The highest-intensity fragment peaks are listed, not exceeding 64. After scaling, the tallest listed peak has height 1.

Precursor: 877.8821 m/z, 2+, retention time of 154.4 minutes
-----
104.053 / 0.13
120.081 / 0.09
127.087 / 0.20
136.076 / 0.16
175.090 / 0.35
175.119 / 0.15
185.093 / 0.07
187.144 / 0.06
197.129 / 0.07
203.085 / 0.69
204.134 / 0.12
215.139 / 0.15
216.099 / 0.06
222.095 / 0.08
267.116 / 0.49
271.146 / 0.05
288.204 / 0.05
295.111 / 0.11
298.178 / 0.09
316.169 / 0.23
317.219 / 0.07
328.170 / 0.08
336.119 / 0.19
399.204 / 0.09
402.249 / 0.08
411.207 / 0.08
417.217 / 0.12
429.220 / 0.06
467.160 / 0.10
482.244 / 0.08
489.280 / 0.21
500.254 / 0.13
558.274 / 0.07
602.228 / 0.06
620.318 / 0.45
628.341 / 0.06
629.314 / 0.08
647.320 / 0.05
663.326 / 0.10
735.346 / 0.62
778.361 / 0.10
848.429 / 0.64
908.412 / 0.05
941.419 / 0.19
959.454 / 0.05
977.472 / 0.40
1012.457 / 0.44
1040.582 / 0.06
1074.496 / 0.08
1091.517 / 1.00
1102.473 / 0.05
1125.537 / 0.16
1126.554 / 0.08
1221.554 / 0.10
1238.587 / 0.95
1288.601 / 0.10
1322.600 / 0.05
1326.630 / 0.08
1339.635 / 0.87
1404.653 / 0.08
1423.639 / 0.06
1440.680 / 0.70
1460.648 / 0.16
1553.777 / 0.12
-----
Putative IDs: {"MYGDYIAYDC(cam)WLGK": 0.99}
Modifications: carbamidomethylation on C10
Theoretical neutral mass: 1753.7480 Da
Mass error: +0.9 ppm
Bond coverage: 9 of 13
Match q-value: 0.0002
Fragment annotation:
imm(M) 104.053
imm(Y) 136.076
y2 204.134
a2 267.116
b2 295.111
y3 317.219
b4 467.160
y5 663.326
y6 778.361
y7 941.419
y8 1012.457
y9 1125.537
y10 1288.601
y12 1460.648

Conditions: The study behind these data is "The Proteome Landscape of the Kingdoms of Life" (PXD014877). Sample details: organism: Gallus gallus; fraction: high-pH fraction 7. Proteins were subjected to digestion with trypsin. Instrument used: Q Exactive. Fragmentation used: HCD.